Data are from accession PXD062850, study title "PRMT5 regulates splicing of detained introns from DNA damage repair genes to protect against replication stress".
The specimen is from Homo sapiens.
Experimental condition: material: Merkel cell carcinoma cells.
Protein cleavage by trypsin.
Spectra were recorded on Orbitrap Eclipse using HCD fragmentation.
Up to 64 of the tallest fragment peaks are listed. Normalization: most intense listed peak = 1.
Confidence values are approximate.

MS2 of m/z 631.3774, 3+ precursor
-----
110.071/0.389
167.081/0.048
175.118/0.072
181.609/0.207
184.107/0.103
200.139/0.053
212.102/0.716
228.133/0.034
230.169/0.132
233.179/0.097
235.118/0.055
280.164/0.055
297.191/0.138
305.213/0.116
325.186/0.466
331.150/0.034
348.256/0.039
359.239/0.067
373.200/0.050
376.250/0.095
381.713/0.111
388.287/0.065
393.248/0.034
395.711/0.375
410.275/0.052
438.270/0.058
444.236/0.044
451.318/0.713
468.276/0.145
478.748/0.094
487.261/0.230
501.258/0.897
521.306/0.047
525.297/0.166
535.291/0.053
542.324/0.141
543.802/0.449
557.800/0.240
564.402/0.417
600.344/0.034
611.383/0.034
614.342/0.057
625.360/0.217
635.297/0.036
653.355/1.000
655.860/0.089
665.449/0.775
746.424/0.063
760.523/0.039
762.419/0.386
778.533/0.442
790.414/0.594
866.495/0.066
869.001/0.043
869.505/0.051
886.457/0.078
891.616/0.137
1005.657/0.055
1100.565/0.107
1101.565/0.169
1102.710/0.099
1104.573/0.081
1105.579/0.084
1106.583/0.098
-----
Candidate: (tmtpro)-YGQHPNIITLK(tmtpro)
Certainty: 0.99
Modified residues: a TMTpro tag on the N-terminus and a TMTpro tag on K11
Theoretical neutral mass: 1891.1177 Da
Explained intensity: 73%
Backbone bonds with an ion: 10 of 10
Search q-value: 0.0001
Residues whose order the peaks leave open: none
Fragment annotation:
m/z 451.318: y1
m/z 564.402: y2
m/z 665.449: y3
m/z 778.533: y4
m/z 891.616: y5
m/z 1005.657: y6
m/z 1102.710: y7
m/z 468.276: b1
m/z 525.297: b2
m/z 653.355: b3
m/z 790.414: b4
m/z 395.711: b4^2
m/z 444.236: b5^2
m/z 501.258: b6^2
m/z 557.800: b7^2
m/z 614.342: b8^2
m/z 760.523: y4-H2O
m/z 611.383: y8-H2O^2
m/z 655.860: b9-H2O^2
m/z 625.360: a3
m/z 762.419: a4
m/z 184.107: int. PN-CO
m/z 200.139: int. NI-CO
m/z 212.102: int. PN
m/z 228.133: int. NI
m/z 235.118: int. HP
m/z 325.186: int. PNI
m/z 438.270: int. PNII
m/z 110.071: imm(H)
m/z 305.213: tag ion